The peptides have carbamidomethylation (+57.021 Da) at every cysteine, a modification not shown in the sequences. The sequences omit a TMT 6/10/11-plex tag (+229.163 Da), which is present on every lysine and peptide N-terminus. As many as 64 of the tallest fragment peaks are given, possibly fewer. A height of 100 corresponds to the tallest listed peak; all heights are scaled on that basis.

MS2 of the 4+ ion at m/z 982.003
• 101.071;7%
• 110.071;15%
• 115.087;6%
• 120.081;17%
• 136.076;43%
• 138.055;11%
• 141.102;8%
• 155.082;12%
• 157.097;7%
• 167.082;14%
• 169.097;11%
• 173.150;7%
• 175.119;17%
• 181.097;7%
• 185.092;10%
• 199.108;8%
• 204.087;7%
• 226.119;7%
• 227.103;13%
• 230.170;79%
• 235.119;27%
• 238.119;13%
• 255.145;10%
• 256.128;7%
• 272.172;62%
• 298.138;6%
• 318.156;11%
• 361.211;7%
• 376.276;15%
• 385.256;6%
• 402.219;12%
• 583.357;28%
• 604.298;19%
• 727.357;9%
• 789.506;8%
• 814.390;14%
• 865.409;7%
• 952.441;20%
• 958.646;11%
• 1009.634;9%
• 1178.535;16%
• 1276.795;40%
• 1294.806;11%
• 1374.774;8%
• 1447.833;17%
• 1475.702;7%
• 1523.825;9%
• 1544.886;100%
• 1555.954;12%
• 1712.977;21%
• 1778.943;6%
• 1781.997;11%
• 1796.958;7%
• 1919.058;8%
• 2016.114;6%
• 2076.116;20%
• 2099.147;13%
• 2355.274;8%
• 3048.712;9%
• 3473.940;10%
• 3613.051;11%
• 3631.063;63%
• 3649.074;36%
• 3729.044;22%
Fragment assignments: 110.071: imm(H); 175.119: y1; 230.170: cleaved tag; 238.119: int. TPG-H2O; 255.145: y2-NH3; 256.128: int. TPG; 272.172: y2; 385.256: y3; 402.219: b2; 583.357: y5; 727.357: b5; 814.390: b6; 1009.634: y7-H3PO4; 1276.795: y10-H3PO4; 1374.774: y10; 1523.825: b11; 1778.943: b14-H2O; 1796.958: b14; 2076.116: b17-H3PO4
Best hit: GDTSHSPTPGKVSSPLS[+79.9663]PLS[+79.9663]PGIKS[+79.9663]PTIPR [likely, 75%]; else GDTSHSPTPGKVSS[+79.9663]PLSPLS[+79.9663]PGIKS[+79.9663]PTIPR [unlikely, 5%]
Localization is not certain.

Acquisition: The sample analysed here came from Homo sapiens. The proteins had been digested by trypsin. Instrument of acquisition: Q Exactive HF-X. These are deconvoluted peaks, so an ion of higher charge, the precursor included, can appear at its 1+ m/z.